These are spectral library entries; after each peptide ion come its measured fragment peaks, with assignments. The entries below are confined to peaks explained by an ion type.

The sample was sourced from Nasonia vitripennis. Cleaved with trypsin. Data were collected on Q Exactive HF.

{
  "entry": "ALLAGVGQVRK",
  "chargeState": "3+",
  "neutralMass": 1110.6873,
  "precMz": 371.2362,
  "masses": [84.081, 86.097, 101.071, 129.066, 129.102, 130.086, 147.112, 157.133, 185.128, 242.150, 303.213, 407.747, 464.289, 587.361, 743.451, 814.491],
  "heights": [0.14, 1.00, 0.14, 0.09, 0.21, 0.08, 0.11, 0.37, 0.14, 0.07, 0.05, 0.11, 0.06, 0.13, 0.09, 0.04],
  "ann": ["imm K-NH3", "imm L/I", "imm Q", "int. AG", "y1-H2O", "y1-NH3", "y1", "a2", "b2", "int. LAG", "y2", "y8^2+", "y9^2+", "y5", "y7", "y8"]
}
Estimated confidence: 0.99